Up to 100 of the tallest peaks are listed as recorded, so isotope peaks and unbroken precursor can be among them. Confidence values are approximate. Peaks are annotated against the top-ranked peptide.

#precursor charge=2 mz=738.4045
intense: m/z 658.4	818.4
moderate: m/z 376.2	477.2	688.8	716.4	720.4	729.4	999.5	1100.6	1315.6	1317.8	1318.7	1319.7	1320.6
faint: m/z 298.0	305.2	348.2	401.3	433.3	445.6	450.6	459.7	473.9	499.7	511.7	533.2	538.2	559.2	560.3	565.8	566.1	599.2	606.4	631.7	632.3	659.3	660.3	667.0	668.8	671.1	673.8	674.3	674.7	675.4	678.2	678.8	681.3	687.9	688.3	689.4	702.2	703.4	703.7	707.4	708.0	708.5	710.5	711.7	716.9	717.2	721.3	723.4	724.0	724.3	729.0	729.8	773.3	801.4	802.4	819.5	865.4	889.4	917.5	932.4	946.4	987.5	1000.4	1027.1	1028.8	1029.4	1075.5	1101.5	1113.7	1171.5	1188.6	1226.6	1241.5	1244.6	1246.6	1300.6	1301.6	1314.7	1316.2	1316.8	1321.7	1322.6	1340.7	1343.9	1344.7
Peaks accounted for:
401.3  y3
658.4  y6
773.3  y7
999.5  y9
1100.6  y10
376.2  b1
477.2  b2
703.4  b4
818.4  b5
889.4  b6
1075.5  b8
1188.6  b9
1301.6  b10
348.2  a1
675.4  a4
729.4  precursor-H2O^2
659.3  y6 isotope
819.5  b5 isotope
1000.4  y9 isotope
1101.5  y10 isotope
Best candidate: [+304.2071]-ATPEDAGELLR (high)
PTMs: a TMTpro tag on the N-terminus
Formula: C57[13C]7H107N15[15N]2O22
Matched intensity: 41%
Backbone bonds with an ion: 8 of 10
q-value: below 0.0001
From protein: N-acetyltransferase domain-containing protein (KY5_2461, A0A291Q6Z1)
Location: 7-17
Measured neutral mass: 1474.794 Da
Residues the ladder does not order: P3-E4, G7-E8

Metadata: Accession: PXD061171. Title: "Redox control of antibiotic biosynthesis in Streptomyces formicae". organism=Streptomyces formicae. Recorded for this sample: material: whole-cell biomass; medium: SFM agar; time: 5 days growth. Proteolysis: trypsin. Fragmentation: CID; instrument: Orbitrap Eclipse. MS2 resolution: low (0.5 m/z tolerance).